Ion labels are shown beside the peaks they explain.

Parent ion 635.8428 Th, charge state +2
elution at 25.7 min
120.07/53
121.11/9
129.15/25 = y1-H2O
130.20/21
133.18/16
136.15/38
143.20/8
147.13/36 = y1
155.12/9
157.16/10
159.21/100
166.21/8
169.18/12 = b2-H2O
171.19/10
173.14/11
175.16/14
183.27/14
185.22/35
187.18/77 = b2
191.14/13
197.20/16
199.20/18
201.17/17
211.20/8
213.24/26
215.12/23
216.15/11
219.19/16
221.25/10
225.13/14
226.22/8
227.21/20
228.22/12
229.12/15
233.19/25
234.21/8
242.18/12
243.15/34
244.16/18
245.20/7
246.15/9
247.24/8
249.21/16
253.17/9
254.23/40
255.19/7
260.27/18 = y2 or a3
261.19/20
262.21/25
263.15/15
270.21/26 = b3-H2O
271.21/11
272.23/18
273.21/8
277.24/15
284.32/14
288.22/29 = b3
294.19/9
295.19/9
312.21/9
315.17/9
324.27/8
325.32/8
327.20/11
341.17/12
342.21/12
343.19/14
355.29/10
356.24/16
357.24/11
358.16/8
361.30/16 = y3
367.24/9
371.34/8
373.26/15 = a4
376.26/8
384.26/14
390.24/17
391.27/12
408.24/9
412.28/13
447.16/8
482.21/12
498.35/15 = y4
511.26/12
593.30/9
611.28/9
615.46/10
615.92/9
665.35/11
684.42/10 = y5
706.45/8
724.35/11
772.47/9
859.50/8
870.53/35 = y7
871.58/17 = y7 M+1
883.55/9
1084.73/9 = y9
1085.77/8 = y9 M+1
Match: SVTLGEWHTIK
Assignment confidence: firm
Alternatives: nothing close
Modified residues: none
Elemental formula: C58H91N15O17
Calculated mass: 1269.6717 Da
Mass error: -0.5 ppm
Protein: Basement membrane-specific heparan sulfate proteoglycan core protein isoform X32 (LOC409722, A0A7M7MMJ1)
Neutral mass: 1269.671 Da
Order not shown by the fragments: S1-V2, G5-E6, T9-I10

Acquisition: Species: Apis mellifera. Hemolymph hemocytes pelleted, washed with EDTA-DPBS or EDTA-ABC, cell-surface shaving with trypsin 1 h at 37°C, supernatant further digested 16 h, Omix tip cleanup; nano LC (uPAC column) on Orbitrap Exploris 240, 60 min DDA shotgun. Sample details: material: hemocytes; extract: cell-surface tryptic shaving peptides. Protein digestion was performed with trypsin. Instrument and fragmentation method: Orbitrap Exploris 240, HCD. Fragment m/z values are accurate only to about 0.5.